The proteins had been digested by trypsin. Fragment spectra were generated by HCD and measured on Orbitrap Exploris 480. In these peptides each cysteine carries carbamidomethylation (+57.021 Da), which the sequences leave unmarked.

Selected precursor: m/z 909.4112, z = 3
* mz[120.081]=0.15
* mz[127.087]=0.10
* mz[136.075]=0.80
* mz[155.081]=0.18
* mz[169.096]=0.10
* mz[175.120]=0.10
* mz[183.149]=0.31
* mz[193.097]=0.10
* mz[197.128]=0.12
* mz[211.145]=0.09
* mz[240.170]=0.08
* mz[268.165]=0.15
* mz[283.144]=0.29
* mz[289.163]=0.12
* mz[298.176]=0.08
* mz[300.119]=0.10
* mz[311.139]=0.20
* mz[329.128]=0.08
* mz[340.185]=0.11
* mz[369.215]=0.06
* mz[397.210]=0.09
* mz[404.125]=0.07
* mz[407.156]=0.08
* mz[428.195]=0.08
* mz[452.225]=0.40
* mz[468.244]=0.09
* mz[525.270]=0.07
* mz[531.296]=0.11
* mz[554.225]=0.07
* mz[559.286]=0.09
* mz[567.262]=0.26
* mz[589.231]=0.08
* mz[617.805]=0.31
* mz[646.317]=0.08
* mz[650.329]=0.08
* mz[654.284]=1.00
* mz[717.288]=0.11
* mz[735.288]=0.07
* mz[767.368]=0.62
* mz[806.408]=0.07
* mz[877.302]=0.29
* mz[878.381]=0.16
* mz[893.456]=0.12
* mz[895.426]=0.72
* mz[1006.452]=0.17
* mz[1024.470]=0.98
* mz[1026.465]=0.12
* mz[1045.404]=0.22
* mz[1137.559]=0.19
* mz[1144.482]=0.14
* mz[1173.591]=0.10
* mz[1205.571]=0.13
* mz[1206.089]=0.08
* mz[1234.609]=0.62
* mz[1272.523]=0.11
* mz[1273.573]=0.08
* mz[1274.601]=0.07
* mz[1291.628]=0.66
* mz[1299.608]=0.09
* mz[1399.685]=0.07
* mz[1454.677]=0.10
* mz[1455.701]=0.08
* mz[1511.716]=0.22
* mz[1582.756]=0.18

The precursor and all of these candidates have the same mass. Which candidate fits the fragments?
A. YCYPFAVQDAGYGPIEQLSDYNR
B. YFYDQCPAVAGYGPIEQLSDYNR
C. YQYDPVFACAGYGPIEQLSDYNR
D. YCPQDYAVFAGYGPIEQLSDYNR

(B)
Tally of matched b and y ions: 18 for A, 22 for B, 18 for C and 18 for D.

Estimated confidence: 0.99
Annotation:
Imm-F	120.081
GP-CO internal	127.087
Imm-Y	136.075
GP internal	155.081
PA internal	169.096
y(1)	175.120
PI-CO internal	183.149
PI internal	211.145
PAV internal	268.165
a(2)	283.144
y(2)	289.163
b(2)	311.139
CPA internal	329.128
PIE internal	340.185
GPIE internal	397.210
DQC internal	404.125
YDQ internal	407.156
CPAV internal	428.195
y(3)	452.225
PIEQ internal	468.244
FYDQ internal	554.225
PAVAGY internal	559.286
y(4)	567.262
b(4)	589.231
y(10)++	617.805
y(11)++	646.317
y(5)	654.284
b(5)	717.288
y(6)	767.368
y(7)	895.426
y(8)-H2O	1006.452
y(8)	1024.470
b(8)	1045.404
y(9)	1137.559
b(9)	1144.482
y(10)	1234.609
b(11)	1272.523
y(22)-NH3++	1273.573
y(11)-NH3	1274.601
y(11)	1291.628
y(12)	1454.677
y(13)	1511.716
y(14)	1582.756